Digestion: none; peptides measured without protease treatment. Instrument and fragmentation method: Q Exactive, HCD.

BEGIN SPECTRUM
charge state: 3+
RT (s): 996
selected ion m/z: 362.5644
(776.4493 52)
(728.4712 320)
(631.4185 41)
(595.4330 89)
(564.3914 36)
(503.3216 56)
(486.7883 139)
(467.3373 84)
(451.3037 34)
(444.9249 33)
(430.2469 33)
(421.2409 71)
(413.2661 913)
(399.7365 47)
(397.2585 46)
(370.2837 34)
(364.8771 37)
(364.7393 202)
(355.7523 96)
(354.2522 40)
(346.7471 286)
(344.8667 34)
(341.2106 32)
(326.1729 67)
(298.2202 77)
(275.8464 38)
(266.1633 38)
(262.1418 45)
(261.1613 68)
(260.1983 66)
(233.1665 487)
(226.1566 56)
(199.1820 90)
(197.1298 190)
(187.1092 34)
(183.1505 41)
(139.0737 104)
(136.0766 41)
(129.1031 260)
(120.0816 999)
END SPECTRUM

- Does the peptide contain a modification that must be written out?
  No, nothing to report.

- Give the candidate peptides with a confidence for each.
  1) FLPPKKIKD, 99%

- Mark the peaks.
  120.0816 F immonium, 226.1566 PK internal, 233.1665 a2, 261.1613 b2, 262.1418 y2, 275.8464 y7+++, 354.2522 PKK internal, 364.7393 y6++, 370.2837 KKI internal, 413.2661 y7++, 451.3037 PPKK internal, 467.3373 PKKI internal, 503.3216 y4, 564.3914 PPKKI internal, 595.4330 PKKIK internal, 631.4185 y5, 728.4712 y6